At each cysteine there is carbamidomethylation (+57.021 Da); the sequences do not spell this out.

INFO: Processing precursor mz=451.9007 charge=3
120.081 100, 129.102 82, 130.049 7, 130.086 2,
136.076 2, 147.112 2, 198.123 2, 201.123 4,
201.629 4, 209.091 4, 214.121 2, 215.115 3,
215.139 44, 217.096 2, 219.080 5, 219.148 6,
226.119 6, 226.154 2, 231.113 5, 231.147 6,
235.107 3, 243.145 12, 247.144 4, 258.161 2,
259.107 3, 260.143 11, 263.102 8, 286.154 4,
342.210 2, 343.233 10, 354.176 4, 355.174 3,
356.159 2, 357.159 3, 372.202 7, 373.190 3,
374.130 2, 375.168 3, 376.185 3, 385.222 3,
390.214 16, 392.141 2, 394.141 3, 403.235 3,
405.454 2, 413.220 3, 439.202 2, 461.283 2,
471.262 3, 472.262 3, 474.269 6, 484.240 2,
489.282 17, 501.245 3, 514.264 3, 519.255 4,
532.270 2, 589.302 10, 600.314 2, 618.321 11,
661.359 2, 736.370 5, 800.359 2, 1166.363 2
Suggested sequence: NKFVEFDMKPV
ID confidence: secure, 99%
Modified residues: none | Error: +0.3 ppm | Share of listed intensity explained: 60% | Backbone bonds with an ion: 8 of 10 | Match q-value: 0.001 | Precursor neutral mass: 1352.680 Da | Termini: one end was not made by the enzyme | Residues the ladder does not order: N1-K2, P10-V11
Peak labels: 120.081 is F immonium | 215.139 is y2 | 219.148 is internal FV-CO | 226.119 is b2-NH3 | 226.154 is internal KP | 235.107 is internal FD-CO | 243.145 is b2 | 247.144 is internal FV | 260.143 is internal MK | 263.102 is internal FD | 343.233 is y3 | 372.202 is b3-H2O | 373.190 is b3-NH3 | 375.168 is internal DMK | 376.185 is internal FVE | 390.214 is b3 | 394.141 is internal FDM | 461.283 is a4 | 474.269 is y4 | 489.282 is b4 | 589.302 is y5 | 600.314 is b5-H2O | 618.321 is b5 | 736.370 is y6

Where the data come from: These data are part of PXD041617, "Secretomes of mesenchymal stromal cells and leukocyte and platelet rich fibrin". Sample: Homo sapiens. The sample: material: L-PRF conditioned medium; extract: conditioned medium, 3 kDa ultrafiltration. Proteins were proteolysed with trypsin. The measurements used LTQ Orbitrap Elite as the mass spectrometer and HCD for fragmentation.